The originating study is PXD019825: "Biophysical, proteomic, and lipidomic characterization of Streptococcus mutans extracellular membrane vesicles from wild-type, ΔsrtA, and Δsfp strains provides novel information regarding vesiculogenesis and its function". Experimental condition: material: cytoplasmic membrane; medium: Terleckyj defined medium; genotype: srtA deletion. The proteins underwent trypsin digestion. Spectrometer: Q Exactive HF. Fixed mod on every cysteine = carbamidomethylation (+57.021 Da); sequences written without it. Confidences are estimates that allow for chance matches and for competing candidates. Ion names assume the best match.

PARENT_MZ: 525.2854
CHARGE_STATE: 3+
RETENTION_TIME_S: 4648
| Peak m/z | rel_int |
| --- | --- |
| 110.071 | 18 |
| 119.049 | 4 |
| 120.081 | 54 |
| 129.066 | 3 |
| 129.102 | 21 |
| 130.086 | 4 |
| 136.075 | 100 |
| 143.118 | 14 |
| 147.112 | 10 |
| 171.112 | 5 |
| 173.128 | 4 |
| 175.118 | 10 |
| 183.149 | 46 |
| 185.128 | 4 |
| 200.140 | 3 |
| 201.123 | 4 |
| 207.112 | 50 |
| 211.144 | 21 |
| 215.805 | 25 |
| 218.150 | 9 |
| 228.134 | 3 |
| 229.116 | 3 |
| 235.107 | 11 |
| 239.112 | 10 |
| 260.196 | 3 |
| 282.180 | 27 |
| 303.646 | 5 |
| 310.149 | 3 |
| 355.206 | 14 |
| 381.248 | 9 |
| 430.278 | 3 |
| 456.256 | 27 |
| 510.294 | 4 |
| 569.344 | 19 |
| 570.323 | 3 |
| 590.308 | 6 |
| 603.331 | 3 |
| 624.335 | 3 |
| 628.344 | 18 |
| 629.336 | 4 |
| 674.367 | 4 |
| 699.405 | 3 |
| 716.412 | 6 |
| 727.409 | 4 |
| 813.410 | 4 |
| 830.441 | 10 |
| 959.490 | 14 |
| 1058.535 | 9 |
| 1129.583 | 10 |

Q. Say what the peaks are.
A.
* 136.075 = imm(Y)
* 120.081 = imm(F)
* 207.112 = a2+
* 183.149 = internal-PL-CO
* 282.180 = internal-APL
* 456.256 = y4+
* 211.144 = internal-PL
* 129.102 = y1-H2O+
* 569.344 = y5+
* 110.071 = imm(H)
* 143.118 = internal-AV-CO
* 959.490 = y8+
* 355.206 = y3+
* 235.107 = b2+
* 147.112 = y1+
* 1129.583 = y10+
* 239.112 = internal-TH
* 830.441 = y7+
* 381.248 = internal-PLAV
* 218.150 = y2+
* 716.412 = y6+
* 171.112 = internal-AV
* 201.123 = y2-NH3+
* 130.086 = y1-NH3+
* 185.128 = internal-LA
* 813.410 = y7-NH3+
* 510.294 = internal-PLAVE
* 310.149 = internal-THA
* 624.335 = internal-PLAVEN
* 229.116 = internal-VE
* 200.140 = y2-H2O+

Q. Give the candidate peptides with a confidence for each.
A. YAPLAVENFLTHAK
Confidence: near certain, 99%

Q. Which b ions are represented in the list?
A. b2.